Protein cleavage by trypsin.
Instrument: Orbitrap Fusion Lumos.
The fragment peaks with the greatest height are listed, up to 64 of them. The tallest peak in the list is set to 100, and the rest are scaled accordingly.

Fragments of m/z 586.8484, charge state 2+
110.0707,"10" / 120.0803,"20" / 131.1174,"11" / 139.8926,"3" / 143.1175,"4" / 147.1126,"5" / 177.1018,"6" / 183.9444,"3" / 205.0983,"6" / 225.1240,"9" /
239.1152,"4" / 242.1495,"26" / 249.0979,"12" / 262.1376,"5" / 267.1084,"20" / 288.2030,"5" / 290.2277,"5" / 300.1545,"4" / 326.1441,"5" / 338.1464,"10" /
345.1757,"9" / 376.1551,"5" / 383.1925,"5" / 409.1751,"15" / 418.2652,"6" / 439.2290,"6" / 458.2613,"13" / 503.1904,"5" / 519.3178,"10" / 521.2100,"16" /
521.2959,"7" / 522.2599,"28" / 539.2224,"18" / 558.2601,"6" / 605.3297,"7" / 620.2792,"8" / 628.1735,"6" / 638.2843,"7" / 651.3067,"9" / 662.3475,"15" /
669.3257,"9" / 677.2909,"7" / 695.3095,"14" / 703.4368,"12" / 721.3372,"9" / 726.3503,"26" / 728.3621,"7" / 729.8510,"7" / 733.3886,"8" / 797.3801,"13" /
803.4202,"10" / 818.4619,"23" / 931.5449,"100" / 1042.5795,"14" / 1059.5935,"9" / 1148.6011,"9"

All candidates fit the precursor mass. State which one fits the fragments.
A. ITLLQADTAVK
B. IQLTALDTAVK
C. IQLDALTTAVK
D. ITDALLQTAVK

Final answer: C, IQLDALTTAVK. Tally of matched b and y ions: 3 for A, 6 for B, 8 for C and 3 for D.

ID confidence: almost certain
Fragment ions:
931.5449 y9
242.1495 b2
818.4619 y8
1042.5795 y10-NH3
703.4368 y7
519.3178 y5
225.1240 b2-NH3
1059.5935 y10
521.2959 y10-H2O^2
418.2652 y4
147.1126 y1
300.1545 internal-LDA